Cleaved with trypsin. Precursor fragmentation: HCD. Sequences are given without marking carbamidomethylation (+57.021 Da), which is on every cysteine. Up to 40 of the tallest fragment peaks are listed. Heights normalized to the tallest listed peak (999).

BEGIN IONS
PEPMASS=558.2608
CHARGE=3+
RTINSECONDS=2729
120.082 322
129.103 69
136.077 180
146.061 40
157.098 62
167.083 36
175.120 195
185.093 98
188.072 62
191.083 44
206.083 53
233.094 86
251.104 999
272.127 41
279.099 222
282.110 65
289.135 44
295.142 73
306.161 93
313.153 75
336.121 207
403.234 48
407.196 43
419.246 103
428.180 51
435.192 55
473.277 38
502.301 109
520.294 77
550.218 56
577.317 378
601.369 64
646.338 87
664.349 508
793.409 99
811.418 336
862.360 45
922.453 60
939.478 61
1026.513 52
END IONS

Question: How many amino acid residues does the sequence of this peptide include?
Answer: Number of residues: 15.

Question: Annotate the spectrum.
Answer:
y1	175.12
y2	306.16
y3	419.25
y4	520.29
y5	577.32
y6	664.35
y7	811.42
y8	939.48
y9	1026.51
b2	279.10
b3	336.12
b4	435.19
b5	550.22
b8	862.36
y2-NH3	289.14
y6-H2O	646.34
y7-H2O	793.41
y8-NH3	922.45
a2	251.10
a4	407.20
int GV-CO	129.10
int GV	157.10
int PS-H2O	167.08
int PS	185.09
int GVD	272.13
int PSQ-H2O	295.14
int PSQ	313.15
int DPSQ	428.18
F immonium	120.08
Y immonium	136.08

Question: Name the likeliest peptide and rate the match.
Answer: DYGVDPSQFSGTLMR (prob. 99%)